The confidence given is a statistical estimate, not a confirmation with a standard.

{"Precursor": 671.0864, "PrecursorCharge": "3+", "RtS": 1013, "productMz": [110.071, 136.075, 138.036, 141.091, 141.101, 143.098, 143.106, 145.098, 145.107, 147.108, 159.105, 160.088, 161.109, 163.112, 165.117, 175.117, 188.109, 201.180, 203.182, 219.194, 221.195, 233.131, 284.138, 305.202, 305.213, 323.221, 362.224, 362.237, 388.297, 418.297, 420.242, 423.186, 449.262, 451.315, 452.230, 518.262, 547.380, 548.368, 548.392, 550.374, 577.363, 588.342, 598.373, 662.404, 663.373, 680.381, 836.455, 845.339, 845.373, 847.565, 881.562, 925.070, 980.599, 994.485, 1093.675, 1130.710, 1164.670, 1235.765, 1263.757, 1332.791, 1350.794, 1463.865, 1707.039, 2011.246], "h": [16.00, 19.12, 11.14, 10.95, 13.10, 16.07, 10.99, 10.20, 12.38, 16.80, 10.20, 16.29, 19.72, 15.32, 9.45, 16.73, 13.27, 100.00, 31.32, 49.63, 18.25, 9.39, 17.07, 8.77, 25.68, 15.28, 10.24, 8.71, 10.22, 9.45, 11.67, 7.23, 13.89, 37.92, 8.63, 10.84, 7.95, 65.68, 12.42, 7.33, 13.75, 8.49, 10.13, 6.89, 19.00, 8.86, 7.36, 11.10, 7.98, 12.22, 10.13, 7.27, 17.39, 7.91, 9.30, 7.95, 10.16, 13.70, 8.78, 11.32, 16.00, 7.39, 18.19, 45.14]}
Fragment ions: tag ion 305.213 | b1 362.237 | b2 449.262 | y1 451.315 | y2 548.368 | y5 847.565 | b3 881.562 | b5 1164.670 | a6 1235.765 | b6 1263.757 | b7-H2O 1332.791 | b7 1350.794 | b8 1463.865 | precursor 2011.246
Candidates:
1. [iTRAQ8plex]-GSK[iTRAQ8plex]PWVSLPK[iTRAQ8plex]	confident, 99%
Elemental formula: C73[13C]21H155N22[15N]3O22
Theoretical neutral mass: 2010.2394 Da
Intensity explained: 28%
Bond coverage: 8 of 9
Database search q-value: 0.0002

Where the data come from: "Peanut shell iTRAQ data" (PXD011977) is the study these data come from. Sample origin: Arachis hypogaea. Sample details: run type: fraction series; material: shell; extract: high-pH reversed-phase peptide fraction; itraq channels: mixed treatment conditions. Proteins were cut into peptides with trypsin. Spectra were acquired on TripleTOF 5600.